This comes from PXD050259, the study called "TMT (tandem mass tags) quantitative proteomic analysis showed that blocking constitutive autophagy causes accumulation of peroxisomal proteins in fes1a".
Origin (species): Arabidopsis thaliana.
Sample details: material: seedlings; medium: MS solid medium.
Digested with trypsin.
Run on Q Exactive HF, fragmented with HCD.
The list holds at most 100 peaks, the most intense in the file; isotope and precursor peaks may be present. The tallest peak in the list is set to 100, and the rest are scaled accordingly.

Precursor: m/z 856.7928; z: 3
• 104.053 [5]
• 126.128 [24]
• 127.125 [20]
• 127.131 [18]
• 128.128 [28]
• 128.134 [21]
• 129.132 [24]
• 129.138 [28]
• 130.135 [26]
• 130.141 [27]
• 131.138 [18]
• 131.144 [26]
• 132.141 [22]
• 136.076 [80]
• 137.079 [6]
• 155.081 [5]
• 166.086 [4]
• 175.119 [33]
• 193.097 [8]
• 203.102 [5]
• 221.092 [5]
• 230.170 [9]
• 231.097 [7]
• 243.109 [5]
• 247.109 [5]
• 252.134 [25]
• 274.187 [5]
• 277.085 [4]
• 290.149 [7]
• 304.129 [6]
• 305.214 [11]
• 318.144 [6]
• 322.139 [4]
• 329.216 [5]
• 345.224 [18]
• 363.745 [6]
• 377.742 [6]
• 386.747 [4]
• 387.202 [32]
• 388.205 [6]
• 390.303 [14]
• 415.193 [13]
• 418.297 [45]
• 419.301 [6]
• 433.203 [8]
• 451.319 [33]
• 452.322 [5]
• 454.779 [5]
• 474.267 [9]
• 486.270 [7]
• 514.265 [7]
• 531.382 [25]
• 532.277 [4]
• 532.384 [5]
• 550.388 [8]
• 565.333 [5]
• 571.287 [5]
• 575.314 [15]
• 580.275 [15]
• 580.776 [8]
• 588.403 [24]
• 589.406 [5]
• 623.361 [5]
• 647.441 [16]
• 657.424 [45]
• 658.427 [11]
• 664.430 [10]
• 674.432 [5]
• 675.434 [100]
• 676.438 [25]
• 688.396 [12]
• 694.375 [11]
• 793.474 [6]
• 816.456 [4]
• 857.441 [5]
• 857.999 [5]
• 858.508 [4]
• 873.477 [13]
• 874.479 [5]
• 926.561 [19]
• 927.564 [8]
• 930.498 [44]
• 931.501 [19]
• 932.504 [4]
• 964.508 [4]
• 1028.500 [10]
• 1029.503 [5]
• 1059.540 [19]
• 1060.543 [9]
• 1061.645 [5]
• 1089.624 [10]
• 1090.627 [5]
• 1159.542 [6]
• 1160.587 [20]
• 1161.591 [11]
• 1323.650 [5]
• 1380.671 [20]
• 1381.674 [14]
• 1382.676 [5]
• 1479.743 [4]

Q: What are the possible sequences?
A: {"[TMTpro]-LIGSPPGYVGYTEGGQLTEAVR": "99%"}

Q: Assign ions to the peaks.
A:
  126.128 reporter
  127.125 reporter
  127.131 reporter
  128.128 reporter
  128.134 reporter
  129.132 reporter
  129.138 reporter
  130.135 reporter
  130.141 reporter
  131.138 reporter
  131.144 reporter
  132.141 reporter
  136.076 imm(Y)
  137.079 imm(Y) 13C
  155.081 internal-PG
  175.119 y1
  193.097 internal-GY-CO
  203.102 internal-TE-CO
  221.092 internal-GY
  231.097 internal-TE
  243.109 internal-GGQ
  252.134 internal-PPG
  274.187 y2
  304.129 internal-GYT-H2O
  305.214 tag ion
  318.144 internal-PGY
  322.139 internal-GYT
  345.224 y3
  390.303 a1
  418.297 b1
  419.301 b1 13C
  474.267 y4
  514.265 internal-PPGYV
  531.382 b2
  532.384 b2 13C
  571.287 internal-PPGYVG
  575.314 y5
  588.403 b3
  589.406 b3 13C
  647.441 a4
  657.424 b4-H2O
  658.427 b4-H2O 13C
  675.434 b4
  676.438 b4 13C
  688.396 y6
  816.456 y7
  873.477 y8
  874.479 y8 13C
  926.561 b7
  927.564 b7 13C
  930.498 y9
  931.501 y9 13C
  932.504 y9 13C2
  1059.540 y10
  1060.543 y10 13C
  1089.624 b8
  1090.627 b8 13C
  1160.587 y11
  1161.591 y11 13C
  1323.650 y12
  1380.671 y13
  1381.674 y13 13C
  1382.676 y13 13C2
  1479.743 y14
Likely also present: [TMTpro]-LM[Oxidation]EYGNMLVM[Oxidation]EQENVK[TMTpro] (3+, m/z 856.77): y1 451.319, y2 550.388, b2 565.333, y3 664.430, b3 694.375, y4 793.474, b4 857.441, b6 1028.500, b7 1159.542